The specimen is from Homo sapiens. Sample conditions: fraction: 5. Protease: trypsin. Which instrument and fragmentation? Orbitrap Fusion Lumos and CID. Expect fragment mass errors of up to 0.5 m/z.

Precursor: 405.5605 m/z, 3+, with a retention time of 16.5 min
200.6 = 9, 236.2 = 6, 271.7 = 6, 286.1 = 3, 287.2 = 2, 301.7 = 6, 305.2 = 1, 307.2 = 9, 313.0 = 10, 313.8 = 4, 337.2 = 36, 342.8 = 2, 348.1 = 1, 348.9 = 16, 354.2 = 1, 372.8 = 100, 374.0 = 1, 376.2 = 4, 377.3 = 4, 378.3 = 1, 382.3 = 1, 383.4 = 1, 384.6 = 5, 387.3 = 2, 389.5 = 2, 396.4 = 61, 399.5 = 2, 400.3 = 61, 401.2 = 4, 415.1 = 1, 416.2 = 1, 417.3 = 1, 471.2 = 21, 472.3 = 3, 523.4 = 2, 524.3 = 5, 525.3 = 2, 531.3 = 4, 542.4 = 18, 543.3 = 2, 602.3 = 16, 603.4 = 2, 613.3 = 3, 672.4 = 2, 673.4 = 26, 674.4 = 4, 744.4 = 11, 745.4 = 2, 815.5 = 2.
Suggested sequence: [TMT6plex]-TEAAAAAPQR (confident, 99%)
Molecular formula: C48[13C]4H88N15[15N]O17; Calculated mass: 1213.6618 Da; Cleavages seen: 5 of 9; Protein match: BAG family molecular chaperone regulator 3 (BAG3, O95817); Species: Homo sapiens; Order taken from the database: T1-A3, P8-R10
Labelled peaks:
y3^2 200.6
y4^2 236.2
y5^2 271.7
y2-NH3 286.1
y6^2 307.2
b5^2 337.2
b6^2 372.8
y3 400.3
y3+i 401.2
y4 471.2
y4+i 472.3
b3 531.3
y5 542.4
y5+i 543.3
b4 602.3
b4+i 603.4
y6 613.3
b5 673.4
b5+i 674.4
b6 744.4
b6+i 745.4
b7 815.5